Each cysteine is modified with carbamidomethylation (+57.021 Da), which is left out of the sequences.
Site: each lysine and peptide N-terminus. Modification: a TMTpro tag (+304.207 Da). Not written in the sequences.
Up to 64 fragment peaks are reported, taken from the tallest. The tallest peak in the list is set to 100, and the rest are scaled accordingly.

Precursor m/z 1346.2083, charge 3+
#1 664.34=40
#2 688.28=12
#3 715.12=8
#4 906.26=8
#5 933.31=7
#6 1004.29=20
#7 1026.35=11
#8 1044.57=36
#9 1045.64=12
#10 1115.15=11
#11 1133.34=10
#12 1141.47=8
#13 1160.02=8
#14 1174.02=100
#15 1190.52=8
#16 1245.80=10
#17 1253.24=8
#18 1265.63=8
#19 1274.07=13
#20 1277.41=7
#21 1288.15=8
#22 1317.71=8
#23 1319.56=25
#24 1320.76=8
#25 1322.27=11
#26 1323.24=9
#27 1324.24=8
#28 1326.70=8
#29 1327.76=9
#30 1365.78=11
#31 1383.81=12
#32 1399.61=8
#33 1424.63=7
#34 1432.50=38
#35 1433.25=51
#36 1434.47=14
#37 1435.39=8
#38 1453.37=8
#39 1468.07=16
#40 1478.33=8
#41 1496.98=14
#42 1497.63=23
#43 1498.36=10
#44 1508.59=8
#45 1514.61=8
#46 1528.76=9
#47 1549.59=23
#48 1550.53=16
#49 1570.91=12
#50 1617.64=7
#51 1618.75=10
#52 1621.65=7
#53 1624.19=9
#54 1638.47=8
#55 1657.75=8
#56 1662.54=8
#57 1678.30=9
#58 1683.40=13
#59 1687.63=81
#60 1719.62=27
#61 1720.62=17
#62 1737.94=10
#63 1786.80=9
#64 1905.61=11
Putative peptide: EETPPSVEPEEEEDTEDAGLDDWEAM[+15.9949]AS[+79.9663]DEER
How sure: secure, 99%
Mods: oxidation on M26 and phosphorylation on S28
Monoisotopic mass: 4035.6061 Da
Error: -0.7 ppm
Explained intensity: 55%
Bonds covered: 17 of 31
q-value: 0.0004
Protein match: Eukaryotic translation initiation factor 5B (Eif5b, Q05D44)
Location: 483-514
Taxon: Mus musculus
Precursor neutral mass: 4035.603 Da
Peak labels: 664.34 is b3; 688.28 is y6-H3PO4; 715.12 is y5; 906.26 is y8-H3PO4; 933.31 is y7; 1004.29 is y8; 1044.57 is b7; 1045.64 is b7 isotope; 1115.15 is b17-H2O 2+; 1133.34 is y9; 1141.47 is y20-H3PO4 2+; 1190.52 is y20 2+; 1319.56 is y10 or y22 2+; 1383.81 is y24-H3PO4 2+ or y23 2+; 1399.61 is b10; 1432.50 is y24 2+; 1434.47 is y11; 1435.39 is y11 isotope; 1496.98 is y25 2+; 1528.76 is b11; 1549.59 is y12; 1550.53 is y12 isotope; 1621.65 is y14-H3PO4; 1638.47 is y28 2+ or y29-H3PO4 2+; 1657.75 is b12; 1662.54 is y13; 1678.30 is y29-H2O 2+; 1687.63 is y29 2+; 1719.62 is y14; 1720.62 is y14 isotope; 1737.94 is y30 2+; 1786.80 is b13; 1905.61 is y16

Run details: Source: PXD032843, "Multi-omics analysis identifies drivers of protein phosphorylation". The sample was sourced from Mus musculus. Experimental condition: strain: Collaborative Cross strains (mixed in multiplex); material: kidney; treatment: fasted 6 hours; extract: Fe-NTA phosphopeptide enrichment; multiplexed samples: male and female mice of 58 Collaborative Cross strains plus pooled reference. Enzyme: trypsin. Fragmentation: CID. Fragment tolerance: 0.5 m/z.